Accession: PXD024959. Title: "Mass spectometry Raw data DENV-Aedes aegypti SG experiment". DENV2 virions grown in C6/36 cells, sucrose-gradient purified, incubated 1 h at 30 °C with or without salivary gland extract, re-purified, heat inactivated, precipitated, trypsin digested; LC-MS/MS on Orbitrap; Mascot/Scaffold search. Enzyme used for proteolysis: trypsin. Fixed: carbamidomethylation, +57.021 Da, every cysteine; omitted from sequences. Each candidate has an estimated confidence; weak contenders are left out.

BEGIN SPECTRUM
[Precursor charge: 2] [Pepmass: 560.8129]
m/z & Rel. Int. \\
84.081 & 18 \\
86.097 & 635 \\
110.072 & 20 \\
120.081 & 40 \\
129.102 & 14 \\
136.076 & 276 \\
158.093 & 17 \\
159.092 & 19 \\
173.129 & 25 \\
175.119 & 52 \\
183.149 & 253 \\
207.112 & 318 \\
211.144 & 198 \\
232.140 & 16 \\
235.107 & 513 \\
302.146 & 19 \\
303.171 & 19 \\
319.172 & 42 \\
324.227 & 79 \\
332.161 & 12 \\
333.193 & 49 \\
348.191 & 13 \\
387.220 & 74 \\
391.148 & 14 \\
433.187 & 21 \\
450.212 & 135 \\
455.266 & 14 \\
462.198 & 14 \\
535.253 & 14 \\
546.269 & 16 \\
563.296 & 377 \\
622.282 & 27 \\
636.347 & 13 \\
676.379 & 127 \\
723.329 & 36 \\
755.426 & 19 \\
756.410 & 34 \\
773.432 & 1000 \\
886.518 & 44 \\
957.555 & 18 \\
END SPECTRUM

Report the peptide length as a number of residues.
10 residues long.

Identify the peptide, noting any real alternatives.
YAIPIIMSGR
Posterior probability: 99%

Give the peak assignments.
773.43: y7; 86.10: L/I immonium; 235.11: b2; 563.30: y5; 207.11: a2; 136.08: Y immonium; 183.15: internal IP-CO; 211.14: internal IP; 450.21: y4; 676.38: y6; 324.23: internal IPI; 387.22: y7^2+; 175.12: y1; 886.52: y8; 319.17: y3; 756.41: y7-NH3; 433.19: y4-NH3; 302.15: y3-NH3; 755.43: y7-H2O; 957.56: y9; 158.09: y1-NH3; 546.27: y5-NH3; 232.14: y2; 455.27: internal PIIM; 348.19: b3; 332.16: internal IMS